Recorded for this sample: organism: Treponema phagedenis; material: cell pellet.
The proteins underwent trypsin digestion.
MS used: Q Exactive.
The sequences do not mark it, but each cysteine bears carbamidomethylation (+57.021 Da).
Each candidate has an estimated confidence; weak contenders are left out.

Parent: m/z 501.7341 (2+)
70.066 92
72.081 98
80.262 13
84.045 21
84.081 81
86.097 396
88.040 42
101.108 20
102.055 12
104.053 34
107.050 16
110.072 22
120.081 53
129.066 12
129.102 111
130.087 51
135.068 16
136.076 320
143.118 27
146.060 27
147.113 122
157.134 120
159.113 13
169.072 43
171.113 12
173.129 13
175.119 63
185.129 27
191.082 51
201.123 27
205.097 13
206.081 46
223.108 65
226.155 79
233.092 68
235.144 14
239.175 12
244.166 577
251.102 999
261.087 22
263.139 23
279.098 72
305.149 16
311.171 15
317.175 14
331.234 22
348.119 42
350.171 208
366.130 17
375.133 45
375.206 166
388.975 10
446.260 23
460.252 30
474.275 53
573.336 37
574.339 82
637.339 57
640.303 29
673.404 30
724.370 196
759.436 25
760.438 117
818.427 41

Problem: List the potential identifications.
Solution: DYSYVMPK
ID confidence: 99%
Competing matches: none in contention

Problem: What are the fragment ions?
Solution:
ion	m/z
immonium P	70.066
immonium V	72.081
immonium K-NH3	84.081
a1	88.040
immonium K	101.108
immonium M	104.053
y1-H2O	129.102
y1-NH3	130.087
immonium Y	136.076
y1	147.113
y2-H2O	226.155
internal YV-CO	235.144
y2	244.166
a2	251.102
b2-H2O	261.087
internal YV	263.139
b2	279.098
b3-H2O	348.119
internal SYV	350.171
b3	366.130
y3	375.206
y4	474.275
y5	637.339
y6	724.370

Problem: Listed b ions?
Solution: b2 and b3.

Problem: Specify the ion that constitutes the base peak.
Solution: m/z: 251.102 | Ion: a2 | Description: the first 2 residues (DY), charge 1+, minus CO

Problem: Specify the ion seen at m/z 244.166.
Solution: It is y2 at m/z 244.166: the last 2 residues (PK), charge 1+.

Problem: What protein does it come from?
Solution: Large ribosomal subunit protein uL4 (rplD, A0A0B7H216, Treponema phagedenis), residues 95 to 102.